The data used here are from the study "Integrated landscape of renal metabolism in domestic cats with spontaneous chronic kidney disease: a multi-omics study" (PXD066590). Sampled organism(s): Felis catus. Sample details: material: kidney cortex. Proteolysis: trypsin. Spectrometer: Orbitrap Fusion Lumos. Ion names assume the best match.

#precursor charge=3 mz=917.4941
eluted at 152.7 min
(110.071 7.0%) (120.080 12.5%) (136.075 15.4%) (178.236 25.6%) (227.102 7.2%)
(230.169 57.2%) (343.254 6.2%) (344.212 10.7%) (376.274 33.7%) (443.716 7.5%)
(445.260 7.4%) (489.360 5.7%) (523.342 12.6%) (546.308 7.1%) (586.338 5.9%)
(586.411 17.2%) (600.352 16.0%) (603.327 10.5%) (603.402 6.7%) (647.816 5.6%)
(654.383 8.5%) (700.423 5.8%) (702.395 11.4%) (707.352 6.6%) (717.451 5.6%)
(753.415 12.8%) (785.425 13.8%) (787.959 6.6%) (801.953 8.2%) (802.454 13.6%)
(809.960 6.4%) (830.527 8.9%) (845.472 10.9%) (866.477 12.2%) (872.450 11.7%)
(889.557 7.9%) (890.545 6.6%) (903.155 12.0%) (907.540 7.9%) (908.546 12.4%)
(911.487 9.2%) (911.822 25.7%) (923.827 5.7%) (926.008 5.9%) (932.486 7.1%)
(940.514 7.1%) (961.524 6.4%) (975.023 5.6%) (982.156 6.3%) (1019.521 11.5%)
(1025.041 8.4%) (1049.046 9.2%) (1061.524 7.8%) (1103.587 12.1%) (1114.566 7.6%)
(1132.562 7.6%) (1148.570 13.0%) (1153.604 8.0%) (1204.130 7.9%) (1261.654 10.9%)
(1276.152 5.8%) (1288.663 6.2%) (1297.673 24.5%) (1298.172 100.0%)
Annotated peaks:
- 376.274: y1
- 523.342: y2
- 654.383: y3
- 785.425: y4
- 872.450: y5
- 1019.521: y6
- 1148.570: y7
- 753.415: y8^2
- 809.960: y9^2
- 845.472: y10^2
- 1025.041: y13^2
- 1153.604: y16^2
- 1204.130: y17^2
- 344.212: b1
- 445.260: b2
- 546.308: b3
- 603.327: b4
- 702.395: b5
- 932.486: b7
- 1061.524: b8
- 1132.562: b9
- 801.953: b11^2
- 866.477: b12^2
- 1049.046: b15^2
- 1114.566: b16^2
- 975.023: b14-NH3^2
- 911.487: prec-H2O^3
- 911.822: prec-NH3^3
- 120.080: imm. F
- 230.169: tag ion
- 802.454: b11^2 M+1
First choice: (tmt)-NTTGVTEEALK(tmt)EFSMMFK(tmt) - 99%
Modified residues: a TMT 6/10/11-plex tag on the N-terminus, a TMT 6/10/11-plex tag on K11 and a TMT 6/10/11-plex tag on K18; Theoretical neutral mass: 2749.4639 Da; Precursor mass error: -1.2 ppm; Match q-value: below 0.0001; Protein's organism: Felis catus; Observed mass: 2749.460 Da; Order not fixed by the main ion series: T6-E7